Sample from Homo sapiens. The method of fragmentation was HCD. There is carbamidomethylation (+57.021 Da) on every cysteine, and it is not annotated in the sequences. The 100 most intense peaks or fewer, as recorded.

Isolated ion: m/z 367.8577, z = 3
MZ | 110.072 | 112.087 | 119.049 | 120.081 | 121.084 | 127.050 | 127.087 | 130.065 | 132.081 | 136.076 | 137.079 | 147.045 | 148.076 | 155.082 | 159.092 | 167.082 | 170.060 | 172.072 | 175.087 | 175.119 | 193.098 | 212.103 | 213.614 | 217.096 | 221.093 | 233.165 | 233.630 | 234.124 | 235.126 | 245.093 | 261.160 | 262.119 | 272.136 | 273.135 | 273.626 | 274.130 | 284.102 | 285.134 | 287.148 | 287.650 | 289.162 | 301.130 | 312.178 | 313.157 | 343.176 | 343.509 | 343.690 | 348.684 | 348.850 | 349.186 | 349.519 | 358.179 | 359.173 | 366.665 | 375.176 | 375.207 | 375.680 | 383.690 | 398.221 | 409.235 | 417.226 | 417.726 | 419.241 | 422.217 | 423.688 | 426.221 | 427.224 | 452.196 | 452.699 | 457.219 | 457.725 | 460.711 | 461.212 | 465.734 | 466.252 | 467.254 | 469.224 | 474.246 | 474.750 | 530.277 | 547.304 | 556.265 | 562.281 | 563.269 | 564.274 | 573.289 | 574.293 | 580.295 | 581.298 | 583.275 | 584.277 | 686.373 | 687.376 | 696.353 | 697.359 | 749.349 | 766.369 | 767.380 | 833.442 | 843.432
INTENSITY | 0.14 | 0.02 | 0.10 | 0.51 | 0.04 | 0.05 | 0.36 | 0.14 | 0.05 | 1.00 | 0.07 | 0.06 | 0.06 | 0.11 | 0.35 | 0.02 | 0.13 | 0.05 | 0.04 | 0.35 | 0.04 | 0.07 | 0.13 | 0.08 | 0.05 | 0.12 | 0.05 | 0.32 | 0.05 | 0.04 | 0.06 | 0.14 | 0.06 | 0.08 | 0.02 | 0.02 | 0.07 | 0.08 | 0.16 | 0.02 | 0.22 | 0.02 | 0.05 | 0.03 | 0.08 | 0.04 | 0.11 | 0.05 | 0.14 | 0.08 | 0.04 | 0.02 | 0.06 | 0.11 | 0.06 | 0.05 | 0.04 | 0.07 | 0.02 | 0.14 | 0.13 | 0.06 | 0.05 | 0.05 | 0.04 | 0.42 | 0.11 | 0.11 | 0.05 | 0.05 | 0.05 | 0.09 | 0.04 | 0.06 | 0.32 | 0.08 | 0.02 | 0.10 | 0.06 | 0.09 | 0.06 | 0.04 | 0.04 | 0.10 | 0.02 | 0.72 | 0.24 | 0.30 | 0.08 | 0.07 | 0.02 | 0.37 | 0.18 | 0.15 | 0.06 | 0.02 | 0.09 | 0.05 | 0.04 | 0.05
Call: GPNFLFHNR - 99%
Modified residues: none; Calculated mass: 1100.5516 Da; Source protein: Cartilage acidic protein 1 (CRTAC1, Q9NQ79); Taxon: Homo sapiens; Neutral mass: 1100.551 Da
Matched peaks: 175.119 [y(1)] | 289.162 [y(2)] | 426.221 [y(3)] | 213.614 [y(3)++] | 573.289 [y(4)] | 287.148 [y(4)++] | 686.373 [y(5)] | 343.690 [y(5)++] | 833.442 [y(6)] | 417.226 [y(6)++] | 474.246 [y(7)++] | 348.850 [y(8)+++] | 155.082 [b(2)] | 272.136 [y(2)-NH3] | 556.265 [y(4)-NH3] | 465.734 [y(7)-NH3++] | 127.087 [a(2)] | 359.173 [int(PNF)] | 398.221 [int(LFH)] | 110.072 [imm H] | 112.087 [imm R-NH3] | 120.081 [imm F] | 121.084 [imm F M+1] | 287.650 [y(4)++ M+1] | 349.186 [y(8)+++ M+1] | 349.519 [y(8)+++ M+2] | 417.726 [y(6)++ M+1] | 427.224 [y(3) M+1] | 474.750 [y(7)++ M+1] | 574.293 [y(4) M+1] | 687.376 [y(5) M+1]